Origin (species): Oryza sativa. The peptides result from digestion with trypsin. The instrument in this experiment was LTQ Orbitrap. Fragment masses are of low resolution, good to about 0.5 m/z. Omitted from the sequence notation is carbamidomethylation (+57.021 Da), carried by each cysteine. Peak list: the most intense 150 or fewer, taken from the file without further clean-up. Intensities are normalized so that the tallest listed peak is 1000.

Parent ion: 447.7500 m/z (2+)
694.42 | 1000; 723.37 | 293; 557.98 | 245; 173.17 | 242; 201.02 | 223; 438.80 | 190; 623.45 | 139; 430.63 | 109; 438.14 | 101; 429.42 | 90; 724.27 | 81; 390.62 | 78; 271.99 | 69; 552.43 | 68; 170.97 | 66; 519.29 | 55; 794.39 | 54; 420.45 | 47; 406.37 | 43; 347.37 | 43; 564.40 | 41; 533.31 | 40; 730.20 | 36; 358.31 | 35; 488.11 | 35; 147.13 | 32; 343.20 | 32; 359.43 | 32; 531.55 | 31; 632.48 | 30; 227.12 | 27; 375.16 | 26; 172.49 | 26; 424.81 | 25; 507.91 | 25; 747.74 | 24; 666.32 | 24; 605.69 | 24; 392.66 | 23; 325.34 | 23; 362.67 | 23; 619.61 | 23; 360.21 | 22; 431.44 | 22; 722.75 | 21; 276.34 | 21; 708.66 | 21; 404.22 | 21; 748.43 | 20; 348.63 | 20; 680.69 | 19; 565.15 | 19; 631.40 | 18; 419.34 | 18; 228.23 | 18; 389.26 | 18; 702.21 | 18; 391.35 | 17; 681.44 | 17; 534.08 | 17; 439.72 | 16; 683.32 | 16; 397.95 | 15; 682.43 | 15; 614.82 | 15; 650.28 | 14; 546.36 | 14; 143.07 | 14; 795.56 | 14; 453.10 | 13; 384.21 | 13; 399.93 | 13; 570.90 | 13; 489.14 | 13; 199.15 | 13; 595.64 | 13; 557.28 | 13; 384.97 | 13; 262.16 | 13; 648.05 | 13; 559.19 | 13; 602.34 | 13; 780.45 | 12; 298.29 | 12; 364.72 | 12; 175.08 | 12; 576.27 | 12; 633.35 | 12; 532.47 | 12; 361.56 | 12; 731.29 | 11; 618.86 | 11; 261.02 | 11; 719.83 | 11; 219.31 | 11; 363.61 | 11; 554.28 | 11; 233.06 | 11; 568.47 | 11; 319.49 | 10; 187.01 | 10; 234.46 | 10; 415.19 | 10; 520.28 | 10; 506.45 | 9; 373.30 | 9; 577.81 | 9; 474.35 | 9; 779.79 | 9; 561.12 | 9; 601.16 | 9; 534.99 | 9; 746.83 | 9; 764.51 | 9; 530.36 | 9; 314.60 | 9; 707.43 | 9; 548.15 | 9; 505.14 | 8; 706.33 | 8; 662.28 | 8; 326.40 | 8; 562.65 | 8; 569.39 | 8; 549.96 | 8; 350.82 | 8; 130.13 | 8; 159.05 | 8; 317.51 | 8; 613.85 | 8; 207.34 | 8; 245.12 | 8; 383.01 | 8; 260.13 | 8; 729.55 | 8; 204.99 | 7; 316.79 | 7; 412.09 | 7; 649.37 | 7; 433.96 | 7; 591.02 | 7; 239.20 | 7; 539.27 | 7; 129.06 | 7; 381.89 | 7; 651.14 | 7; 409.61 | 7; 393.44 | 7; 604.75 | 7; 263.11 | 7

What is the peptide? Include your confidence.
SLAAYIEK, probability 99%

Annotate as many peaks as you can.
  147.13 y_1
  173.17 a_2
  201.02 b_2
  276.34 y_2
  325.34 b_4-H2O
  343.20 b_4
  438.80 precursor-H2O 2+
  552.43 y_4
  623.45 y_5
  694.42 y_6
  748.43 b_7